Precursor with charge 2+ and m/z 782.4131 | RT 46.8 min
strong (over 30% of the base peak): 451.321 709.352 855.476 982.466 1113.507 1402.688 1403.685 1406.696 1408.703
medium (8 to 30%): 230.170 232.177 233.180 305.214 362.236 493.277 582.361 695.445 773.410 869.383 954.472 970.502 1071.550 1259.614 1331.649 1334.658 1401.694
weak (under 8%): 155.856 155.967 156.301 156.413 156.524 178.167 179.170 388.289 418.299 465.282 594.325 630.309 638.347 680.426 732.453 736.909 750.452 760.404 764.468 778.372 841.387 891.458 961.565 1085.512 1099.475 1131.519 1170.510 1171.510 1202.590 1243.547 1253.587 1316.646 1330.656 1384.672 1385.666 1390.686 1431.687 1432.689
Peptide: [+304.2071]-GMTDC[+57.0215]LMK[+304.2071], near certain, 99%
Mods: a TMTpro tag on the N-terminus, carbamidomethylation on C5 and a TMTpro tag on K8 | Molecular formula: C53[13C]14H116N12[15N]4O19S3 | Theoretical neutral mass: 1562.8116 Da | Intensity explained: 43% | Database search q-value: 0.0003 | Protein match: Mitochondrial glutamate carrier 2 (Slc25a18, Q9DB41) | Residues: 52-59 | Neutral mass: 1562.812 Da | Stretches of unproven order: none
Fragment annotation: 305.214 whole tag, 362.236 b1+, 451.321 y1+, 465.282 a2+, 493.277 b2+, 582.361 y2+, 594.325 b3+, 695.445 y3+, 709.352 b4+, 773.410 p-H2O++, 841.387 a5+, 855.476 y4+, 869.383 b5+, 954.472 a6+, 970.502 y5+, 982.466 b6+, 1071.550 y6+, 1085.512 a7+, 1113.507 b7+, 1202.590 y7+

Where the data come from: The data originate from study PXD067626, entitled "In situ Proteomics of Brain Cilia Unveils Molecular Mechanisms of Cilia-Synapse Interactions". The sample originates from Mus musculus. Experimental condition: extract: streptavidin-enriched biotinylated proteins; fraction: fraction 7. Proteolysis: trypsin. Fragment ions were generated by HCD.